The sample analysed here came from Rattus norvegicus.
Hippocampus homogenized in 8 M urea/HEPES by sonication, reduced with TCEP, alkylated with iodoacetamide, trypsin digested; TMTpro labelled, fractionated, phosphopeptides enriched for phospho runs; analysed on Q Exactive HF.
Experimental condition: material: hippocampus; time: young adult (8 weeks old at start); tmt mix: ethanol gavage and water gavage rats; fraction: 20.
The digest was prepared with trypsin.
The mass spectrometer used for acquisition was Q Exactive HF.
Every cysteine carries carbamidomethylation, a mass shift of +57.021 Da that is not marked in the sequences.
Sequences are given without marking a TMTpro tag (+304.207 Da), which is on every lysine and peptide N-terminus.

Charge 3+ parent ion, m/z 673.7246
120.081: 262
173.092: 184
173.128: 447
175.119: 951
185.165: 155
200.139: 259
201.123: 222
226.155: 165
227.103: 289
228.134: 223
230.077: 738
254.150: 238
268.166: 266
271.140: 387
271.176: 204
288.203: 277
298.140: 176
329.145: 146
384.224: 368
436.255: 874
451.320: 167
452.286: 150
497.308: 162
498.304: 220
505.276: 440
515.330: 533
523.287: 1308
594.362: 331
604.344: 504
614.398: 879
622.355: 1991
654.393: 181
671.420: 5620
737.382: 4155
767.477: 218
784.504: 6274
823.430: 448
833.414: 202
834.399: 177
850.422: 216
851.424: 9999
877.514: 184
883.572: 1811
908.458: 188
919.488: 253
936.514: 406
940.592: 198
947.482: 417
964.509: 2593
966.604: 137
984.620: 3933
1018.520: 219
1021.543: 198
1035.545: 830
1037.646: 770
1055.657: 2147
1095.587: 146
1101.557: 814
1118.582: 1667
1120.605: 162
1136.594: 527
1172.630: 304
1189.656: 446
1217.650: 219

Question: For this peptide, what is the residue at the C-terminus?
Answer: The residue is arginine (R).

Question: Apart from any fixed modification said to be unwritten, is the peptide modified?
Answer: No modification to report.

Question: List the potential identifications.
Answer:
* MSVDNLATVIGVNLIR (confident)

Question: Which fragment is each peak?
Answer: 173.092 [internal-AT]; 173.128 [internal-TV-28]; 175.119 [y1]; 200.139 [internal-NL-28]; 201.123 [internal-TV]; 228.134 [internal-NL]; 230.077 [internal-DN]; 271.140 [internal-GVN]; 271.176 [y2-17]; 288.203 [y2]; 329.145 [internal-VDN]; 384.224 [internal-IGVN]; 436.255 [b1]; 498.304 [y4-17]; 505.276 [b2-18]; 515.330 [y4]; 523.287 [b2]; 594.362 [a3]; 604.344 [b3-18]; 614.398 [y5]; 622.355 [b3]; 654.393 [y6-17]; 671.420 [y6]; 737.382 [b4]; 767.477 [y7-17]; 784.504 [y7]; 823.430 [a5]; 833.414 [b5-18]; 834.399 [b5-17]; 851.424 [b5]; 883.572 [y8]; 936.514 [a6]; 947.482 [b6-17]; 964.509 [b6]; 966.604 [y9-18]; 984.620 [y9]; 1018.520 [b7-17]; 1035.545 [b7]; 1037.646 [y10-18]; 1055.657 [y10]; 1118.582 [b8-18]; 1136.594 [b8]; 1217.650 [b9-18]

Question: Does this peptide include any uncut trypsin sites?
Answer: No site was missed.